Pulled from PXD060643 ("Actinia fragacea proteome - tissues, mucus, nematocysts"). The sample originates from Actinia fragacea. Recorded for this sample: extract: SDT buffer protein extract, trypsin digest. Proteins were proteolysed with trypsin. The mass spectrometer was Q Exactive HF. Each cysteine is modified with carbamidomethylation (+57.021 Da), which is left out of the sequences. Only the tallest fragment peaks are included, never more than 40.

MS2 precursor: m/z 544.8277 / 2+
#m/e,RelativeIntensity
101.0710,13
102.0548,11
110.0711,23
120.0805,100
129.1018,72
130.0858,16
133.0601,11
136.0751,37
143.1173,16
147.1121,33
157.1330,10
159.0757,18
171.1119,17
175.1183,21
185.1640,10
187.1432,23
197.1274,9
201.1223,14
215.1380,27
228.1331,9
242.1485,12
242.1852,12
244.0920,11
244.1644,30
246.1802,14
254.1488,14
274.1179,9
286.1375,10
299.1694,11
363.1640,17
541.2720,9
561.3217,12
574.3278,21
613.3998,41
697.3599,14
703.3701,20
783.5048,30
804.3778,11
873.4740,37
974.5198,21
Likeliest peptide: TGFGIGALKPK
Estimated confidence: firm, 99%
Modified residues: none | Molecular formula: C51H85N13O13 | Precursor mass error: +1.7 ppm | Intensity explained: 46% | Bonds covered: 6 of 10 | Precursor neutral mass: 1087.641 Da | Residues the ladder does not order: T1-G2, G6-K9
Annotation: 120.0805 (imm. F); 129.1018 (y1-H2O); 130.0858 (y1-NH3); 147.1121 (y1); 159.0757 (b2); 228.1331 (internal GIG); 242.1485 (internal IGA); 244.1644 (y2); 299.1694 (internal GIGA); 363.1640 (b4); 613.3998 (y6); 783.5048 (y8)